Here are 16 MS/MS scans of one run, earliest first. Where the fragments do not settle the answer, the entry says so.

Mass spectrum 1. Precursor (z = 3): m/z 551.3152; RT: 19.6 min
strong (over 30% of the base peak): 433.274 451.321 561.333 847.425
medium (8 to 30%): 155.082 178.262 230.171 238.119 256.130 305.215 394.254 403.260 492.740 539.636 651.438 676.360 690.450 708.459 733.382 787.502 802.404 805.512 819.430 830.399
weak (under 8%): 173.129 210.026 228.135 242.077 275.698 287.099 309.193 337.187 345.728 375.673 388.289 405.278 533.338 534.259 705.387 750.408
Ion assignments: 155.08 -> int. PG, 238.12 -> int. PGT-18, 256.13 -> int. PGT, 275.70 -> y2^2, 287.10 -> int. N(+0.98)GN, 305.22 -> intact tag, 345.73 -> y4-18^2, 394.25 -> y5-18^2, 403.26 -> y5^2, 405.28 -> a1, 433.27 -> b1, 451.32 -> y1, 533.34 -> a2, 561.33 -> b2, 651.44 -> y3, 676.36 -> b3, 690.45 -> y4-18, 705.39 -> a4, 708.46 -> y4, 733.38 -> b4, 787.50 -> y5-18, 805.51 -> y5, 819.43 -> a5, 830.40 -> b5-17, 847.43 -> b5
Peptide matches:
1. (+304.21)-QQN(+0.98)GNPGTVK(+304.21) [99%]

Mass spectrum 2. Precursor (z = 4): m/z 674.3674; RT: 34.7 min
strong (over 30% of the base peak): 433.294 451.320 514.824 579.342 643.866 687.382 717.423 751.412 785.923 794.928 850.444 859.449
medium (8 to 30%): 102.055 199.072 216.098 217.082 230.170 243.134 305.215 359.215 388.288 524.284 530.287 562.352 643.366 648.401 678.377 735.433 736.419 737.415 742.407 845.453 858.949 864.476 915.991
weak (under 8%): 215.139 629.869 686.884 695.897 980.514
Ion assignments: 102.06 -> immonium E, 199.07 -> int. ES-18, 215.14 -> int. EL-28, 216.10 -> int. SQ, 217.08 -> int. ES, 243.13 -> int. EL, 305.22 -> intact tag, 359.22 -> y4-18^2, 433.29 -> b2^2, 451.32 -> y1, 514.82 -> b3^2, 562.35 -> y2-17, 579.34 -> b4^2, 643.87 -> b5^2, 648.40 -> y3, 678.38 -> b6-18^2, 687.38 -> b6^2, 717.42 -> y4-18, 735.43 -> y4, 742.41 -> b7-18^2, 751.41 -> b7^2, 785.92 -> b8-18^2, 794.93 -> b8^2, 850.44 -> b9-18^2, 859.45 -> b9^2, 864.48 -> y5, 915.99 -> b10^2, 980.51 -> b11^2
Peptide matches:
1. (+304.21)-QK(+304.21)YEESQSELESS(-18.01)QK(+304.21) [85%]
2. another sequence or form [15%]

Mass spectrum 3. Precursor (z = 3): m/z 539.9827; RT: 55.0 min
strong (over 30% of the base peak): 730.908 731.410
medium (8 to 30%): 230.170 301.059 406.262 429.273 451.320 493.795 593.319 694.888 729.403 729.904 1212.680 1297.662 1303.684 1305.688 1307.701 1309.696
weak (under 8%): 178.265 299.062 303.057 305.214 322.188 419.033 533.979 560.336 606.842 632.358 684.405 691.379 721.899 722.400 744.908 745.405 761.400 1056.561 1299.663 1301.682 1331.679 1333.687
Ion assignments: none
Peptide matches: unassigned

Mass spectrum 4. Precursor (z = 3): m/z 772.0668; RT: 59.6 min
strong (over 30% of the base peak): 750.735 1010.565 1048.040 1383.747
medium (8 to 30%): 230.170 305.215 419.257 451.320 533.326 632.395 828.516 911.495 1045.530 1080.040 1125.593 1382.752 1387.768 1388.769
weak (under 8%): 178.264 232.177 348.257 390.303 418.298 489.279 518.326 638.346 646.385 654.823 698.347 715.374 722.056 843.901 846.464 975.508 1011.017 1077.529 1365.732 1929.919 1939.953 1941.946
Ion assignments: 305.22 -> intact tag, 419.26 -> b1, 451.32 -> y1, 518.33 -> b2, 646.39 -> b3, 750.74 -> prec-64^3, 846.46 -> b5, 975.51 -> b6
Peptide matches:
1. (+304.21)-NVQAEEM(+15.99)VEFSSGLK(+304.21) plus a sodium ion in place of a proton (+21.982 Da), site not determined [40%]
2. another sequence or form [60%]

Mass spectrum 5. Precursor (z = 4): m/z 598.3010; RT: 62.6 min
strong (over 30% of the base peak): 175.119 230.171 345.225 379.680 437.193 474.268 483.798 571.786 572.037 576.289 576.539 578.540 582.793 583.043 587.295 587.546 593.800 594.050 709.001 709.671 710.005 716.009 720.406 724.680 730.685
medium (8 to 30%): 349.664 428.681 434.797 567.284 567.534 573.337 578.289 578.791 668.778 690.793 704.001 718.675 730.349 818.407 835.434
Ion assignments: 175.12 -> y1, 345.23 -> y3, 428.68 -> y7-17^2, 437.19 -> y7^2, 474.27 -> y4, 483.80 -> b3^2, 573.34 -> y5, 593.80 -> prec-18^4, 594.05 -> prec-17^4, 720.41 -> y6
Peptide matches:
1. (+304.21)-NK(+304.21)DTGTYEDFVEGLR plus a calcium ion in place of two protons (+37.947 Da), site not determined [90%]

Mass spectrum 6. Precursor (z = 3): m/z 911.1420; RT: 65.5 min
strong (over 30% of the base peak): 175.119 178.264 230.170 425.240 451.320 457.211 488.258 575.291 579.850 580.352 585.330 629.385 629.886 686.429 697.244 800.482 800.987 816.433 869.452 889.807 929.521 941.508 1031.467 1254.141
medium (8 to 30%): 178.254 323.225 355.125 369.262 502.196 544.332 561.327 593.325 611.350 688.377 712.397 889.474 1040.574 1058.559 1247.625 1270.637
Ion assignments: 175.12 -> y1, 369.26 -> b1^2, 488.26 -> y4, 575.29 -> y5, 593.33 -> b5^2, 688.38 -> y6, 816.43 -> y7, 889.47 -> prec-64^3, 889.81 -> prec-64^3 isotope, 929.52 -> y8, 1058.56 -> y9
Peptide matches:
1. (+304.21)-K(+304.21)M(+15.99)EGDLNEMEIQLSQANR with an M+1 precursor [85%]
2. another sequence or form [15%]

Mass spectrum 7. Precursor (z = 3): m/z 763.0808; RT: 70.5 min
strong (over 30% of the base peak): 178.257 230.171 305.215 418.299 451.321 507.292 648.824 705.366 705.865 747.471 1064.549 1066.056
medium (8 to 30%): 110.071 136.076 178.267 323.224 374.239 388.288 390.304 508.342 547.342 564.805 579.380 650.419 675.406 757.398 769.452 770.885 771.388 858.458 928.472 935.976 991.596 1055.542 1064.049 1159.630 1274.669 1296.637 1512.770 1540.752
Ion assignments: 305.22 -> intact tag, 374.24 -> y4^2, 390.30 -> a1, 418.30 -> b1, 451.32 -> y1, 547.34 -> b2, 564.81 -> y7^2, 579.38 -> y2, 650.42 -> y3, 675.41 -> b3, 705.87 -> y10-17^2, 747.47 -> y4, 757.40 -> prec-17^3, 991.60 -> y6, 1159.63 -> b8, 1296.64 -> b9, 1512.77 -> a11, 1540.75 -> b11
Peptide matches:
1. (+304.21)-LEQGQAIDDLMPAQK(+304.21), carrying a sodium ion in place of a proton (+21.982 Da) at an undetermined site [90%]

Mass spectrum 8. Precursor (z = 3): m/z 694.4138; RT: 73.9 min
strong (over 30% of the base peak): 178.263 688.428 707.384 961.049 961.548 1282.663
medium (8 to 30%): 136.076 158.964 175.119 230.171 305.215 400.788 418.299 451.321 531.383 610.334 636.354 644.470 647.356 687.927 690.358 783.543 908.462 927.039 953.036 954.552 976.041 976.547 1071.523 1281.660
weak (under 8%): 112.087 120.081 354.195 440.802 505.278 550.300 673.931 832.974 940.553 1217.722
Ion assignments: 112.09 -> immonium R-17, 136.08 -> immonium Y, 175.12 -> y1, 305.22 -> intact tag, 354.20 -> y7^2, 400.79 -> b4^2, 418.30 -> b1, 440.80 -> b5-17^2, 531.38 -> b2, 610.33 -> y6, 644.47 -> b3, 687.93 -> b9^2, 688.43 -> b9^2 isotope, 690.36 -> y7-17, 707.38 -> y7, 783.54 -> b4-17, 908.46 -> y9, 1071.52 -> y10, 1281.66 -> y12, 1282.66 -> y12 isotope
Peptide matches:
1. (+304.21)-ILIRPLYSNPPLN(-17.03)GAR [70%]
2. another sequence or form [30%]

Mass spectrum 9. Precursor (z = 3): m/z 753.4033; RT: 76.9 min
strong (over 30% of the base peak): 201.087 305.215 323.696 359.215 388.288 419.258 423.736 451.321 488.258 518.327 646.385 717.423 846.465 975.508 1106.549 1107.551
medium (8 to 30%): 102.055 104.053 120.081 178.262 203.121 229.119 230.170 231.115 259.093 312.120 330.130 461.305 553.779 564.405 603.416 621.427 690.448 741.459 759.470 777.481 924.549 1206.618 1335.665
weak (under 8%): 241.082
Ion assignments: 102.06 -> immonium E, 104.05 -> immonium M, 120.08 -> immonium F, 201.09 -> int. AE, 203.12 -> int. MV-28, 229.12 -> int. VE, 231.12 -> int. MV, 241.08 -> int. EE-18, 259.09 -> int. EE, 305.22 -> intact tag, 312.12 -> int. AEE-18, 330.13 -> int. AEE, 419.26 -> b1, 451.32 -> y1, 518.33 -> b2, 564.41 -> y2, 603.42 -> y3-18, 621.43 -> y3, 646.39 -> b3, 690.45 -> y4, 717.42 -> b4, 759.47 -> y5-18, 777.48 -> y5, 846.47 -> b5, 924.55 -> y6, 975.51 -> b6, 1106.55 -> b7, 1107.55 -> b7 isotope
Peptide matches:
1. (+304.21)-NVQAEEMVEFSS(-18.01)GLK(+304.21) [85%]
2. (+304.21)-NVQAEEMVEFS(-18.01)SGLK(+304.21) [5%]

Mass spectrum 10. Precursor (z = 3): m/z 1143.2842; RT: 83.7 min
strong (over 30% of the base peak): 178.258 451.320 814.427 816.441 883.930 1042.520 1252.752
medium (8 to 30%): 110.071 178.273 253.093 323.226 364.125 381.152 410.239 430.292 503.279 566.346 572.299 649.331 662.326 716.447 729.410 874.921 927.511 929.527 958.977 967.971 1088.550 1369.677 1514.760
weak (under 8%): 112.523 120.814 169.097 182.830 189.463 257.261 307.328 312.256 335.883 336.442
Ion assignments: 110.07 -> immonium H, 169.10 -> int. PA, 253.09 -> int. HD, 381.15 -> int. QHD, 410.24 -> int. PALQ, 451.32 -> y1, 503.28 -> b2, 566.35 -> y2, 729.41 -> y3, 814.43 -> b5, 816.44 -> y4, 874.92 -> b14-18^2, 883.93 -> b14^2, 927.51 -> b6, 929.53 -> y5, 958.98 -> b16-18^2, 967.97 -> b16^2, 1088.55 -> b18^2, 1252.75 -> y8, 1369.68 -> b11-17, 1514.76 -> b12
Peptide matches:
1. (+304.21)-Q(-17.03)SPVDIDTATAQHDPALQPLLISYDK(+304.21) [70%]
2. another sequence or form [30%]

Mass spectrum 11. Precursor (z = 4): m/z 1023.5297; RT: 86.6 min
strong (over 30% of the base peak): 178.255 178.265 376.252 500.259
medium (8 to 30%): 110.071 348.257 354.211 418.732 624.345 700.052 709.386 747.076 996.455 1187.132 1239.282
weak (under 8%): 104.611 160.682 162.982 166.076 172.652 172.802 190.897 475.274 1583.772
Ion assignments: 110.07 -> immonium H, 348.26 -> a1, 354.21 -> b4^2, 376.25 -> b1, 418.73 -> b5^2, 475.27 -> b6^2, 500.26 -> y4, 709.39 -> b13^3, 747.08 -> b14^3, 996.46 -> y8
Peptide matches:
1. (+304.21)-APPHELTEEEK(+304.21)QQILHSEEFLSFFDHSTR with an M+1 precursor [90%]

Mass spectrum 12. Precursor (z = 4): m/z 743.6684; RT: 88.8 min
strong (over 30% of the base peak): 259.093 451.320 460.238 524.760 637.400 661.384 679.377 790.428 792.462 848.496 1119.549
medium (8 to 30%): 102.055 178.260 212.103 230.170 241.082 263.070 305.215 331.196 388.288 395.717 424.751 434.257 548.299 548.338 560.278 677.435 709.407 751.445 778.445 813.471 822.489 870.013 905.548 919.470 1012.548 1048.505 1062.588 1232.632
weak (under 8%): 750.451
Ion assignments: 102.06 -> immonium E, 212.10 -> int. PN, 241.08 -> int. EE-18, 259.09 -> int. EE, 305.22 -> intact tag, 424.75 -> y4^2, 434.26 -> b1, 451.32 -> y1, 548.30 -> b2, 548.34 -> int. K(+304.21)D, 637.40 -> y2, 661.38 -> b3, 677.44 -> int. IMK(+304.21), 679.38 -> int. MK(+304.21)D, 751.45 -> y3, 778.45 -> int. MK(+304.21)DV, 790.43 -> b4, 792.46 -> int. IMK(+304.21)D, 813.47 -> y8^2, 848.50 -> y4, 870.01 -> y9^2, 919.47 -> b5, 1012.55 -> b12^2, 1048.51 -> b6, 1062.59 -> y6, 1119.55 -> b7, 1232.63 -> b8
Peptide matches:
1. (+304.21)-ENLEEEAIIMK(+304.21)DVPNWK(+304.21) with an M+1 precursor [99%]

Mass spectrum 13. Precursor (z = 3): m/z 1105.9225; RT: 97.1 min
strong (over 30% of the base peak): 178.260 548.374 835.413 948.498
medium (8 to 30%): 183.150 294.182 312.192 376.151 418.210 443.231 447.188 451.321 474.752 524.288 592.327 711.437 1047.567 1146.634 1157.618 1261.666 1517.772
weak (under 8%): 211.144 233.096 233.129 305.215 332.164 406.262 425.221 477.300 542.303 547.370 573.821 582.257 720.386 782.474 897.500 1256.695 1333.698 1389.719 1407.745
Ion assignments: 183.15 -> int. PL-28, 211.14 -> int. PL, 233.10 -> int. TM, 294.18 -> int. PLT-18, 305.22 -> intact tag, 312.19 -> int. PLT, 332.16 -> int. TMV, 376.15 -> int. PYD, 406.26 -> b1, 443.23 -> int. PLTM, 447.19 -> int. PYDA, 451.32 -> y1, 477.30 -> b2, 542.30 -> int. PLTMV, 548.37 -> y2, 592.33 -> b3, 711.44 -> y3, 720.39 -> b4, 782.47 -> y4, 835.41 -> b5, 897.50 -> y5, 948.50 -> b6, 1047.57 -> b7, 1146.63 -> b8, 1157.62 -> y7, 1256.70 -> y8, 1261.67 -> b9, 1389.72 -> b11, 1517.77 -> b12
Peptide matches:
1. (+304.21)-TADQDLVVDAGQPLTMVVPYDAYPK(+304.21) with an M+1 precursor [99%]

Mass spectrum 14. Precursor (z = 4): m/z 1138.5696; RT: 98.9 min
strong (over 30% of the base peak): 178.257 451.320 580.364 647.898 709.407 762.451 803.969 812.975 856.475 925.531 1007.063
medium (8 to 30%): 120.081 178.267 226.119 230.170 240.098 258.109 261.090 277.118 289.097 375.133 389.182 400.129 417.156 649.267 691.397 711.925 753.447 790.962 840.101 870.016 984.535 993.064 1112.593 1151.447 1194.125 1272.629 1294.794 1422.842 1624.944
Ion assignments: 120.08 -> immonium F, 226.12 -> int. PQ, 240.10 -> int. EQ-18, 258.11 -> int. EQ, 261.09 -> int. ME, 277.12 -> int. FE, 289.10 -> int. QC(+57.02), 375.13 -> int. MEN, 389.18 -> int. PQY, 417.16 -> int. QC(+57.02)Q, 451.32 -> y1, 580.36 -> y2, 647.90 -> b6^2, 649.27 -> int. PQYME, 691.40 -> y3-18, 709.41 -> y3, 711.93 -> b7^2, 753.45 -> b8-18^2, 762.45 -> b8^2, 803.97 -> b9-18^2, 812.98 -> b9^2, 856.48 -> y4, 925.53 -> b11^2, 984.54 -> y5, 1007.06 -> b12^2, 1112.59 -> y6, 1194.13 -> b15^2, 1272.63 -> y7, 1294.79 -> b6, 1422.84 -> b7, 1624.94 -> b9
Peptide matches:
1. (+304.21)-SLK(+304.21)ELDQTTPQYMENMEQVFEQC(+57.02)QQFEEK(+304.21) with an M+1 precursor [98%]

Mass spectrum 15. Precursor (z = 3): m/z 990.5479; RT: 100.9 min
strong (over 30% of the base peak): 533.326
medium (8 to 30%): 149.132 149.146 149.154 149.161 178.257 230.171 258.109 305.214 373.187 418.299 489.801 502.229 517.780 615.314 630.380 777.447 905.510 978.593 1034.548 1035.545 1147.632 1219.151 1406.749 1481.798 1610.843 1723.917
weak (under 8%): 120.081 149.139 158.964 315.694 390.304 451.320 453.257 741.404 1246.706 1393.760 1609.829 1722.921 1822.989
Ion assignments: 120.08 -> immonium F, 258.11 -> int. QE, 305.21 -> intact tag, 373.19 -> int. PFQ, 390.30 -> a1, 418.30 -> b1, 451.32 -> y1, 489.80 -> y5^2, 502.23 -> int. PFQE, 533.33 -> b2, 615.31 -> int. PFQEL, 630.38 -> b3, 777.45 -> b4, 905.51 -> b5, 978.59 -> y5, 1034.55 -> b6, 1035.55 -> b6 isotope, 1147.63 -> b7, 1246.71 -> b8, 1393.76 -> y9, 1609.83 -> y11, 1610.84 -> y11 isotope, 1722.92 -> y12, 1723.92 -> y12 isotope
Peptide matches:
1. (+304.21)-LDPFQELVLESNSVDELREK(+304.21) with an M+1 precursor [98%]

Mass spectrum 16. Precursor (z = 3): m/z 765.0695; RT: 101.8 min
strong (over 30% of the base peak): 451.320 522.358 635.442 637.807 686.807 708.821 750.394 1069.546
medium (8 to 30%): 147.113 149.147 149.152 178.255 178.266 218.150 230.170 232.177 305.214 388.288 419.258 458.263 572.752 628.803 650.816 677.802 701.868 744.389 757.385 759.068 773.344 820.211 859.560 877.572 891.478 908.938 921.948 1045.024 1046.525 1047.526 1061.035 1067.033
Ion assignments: 305.21 -> intact tag, 419.26 -> b1, 451.32 -> y1, 522.36 -> y2, 635.44 -> y3, 701.87 -> y10^2, 757.39 -> y11-18^2, 759.07 -> prec-18^3, 859.56 -> y5-18, 877.57 -> y5, 891.48 -> b5
Peptide matches:
1. (+304.21)-NLTEEMAGLDEIIAK(+304.21) with a calcium ion in place of two protons (+37.947 Da) (unlocalised) [40%]
2. another sequence or form [60%]

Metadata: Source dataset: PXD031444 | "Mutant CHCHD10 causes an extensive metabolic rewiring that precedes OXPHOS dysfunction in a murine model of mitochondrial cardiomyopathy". Origin (species): Mus musculus. Experimental condition: material: heart. The proteins underwent trypsin digestion. Instrument and fragmentation method: Orbitrap Fusion Lumos, HCD.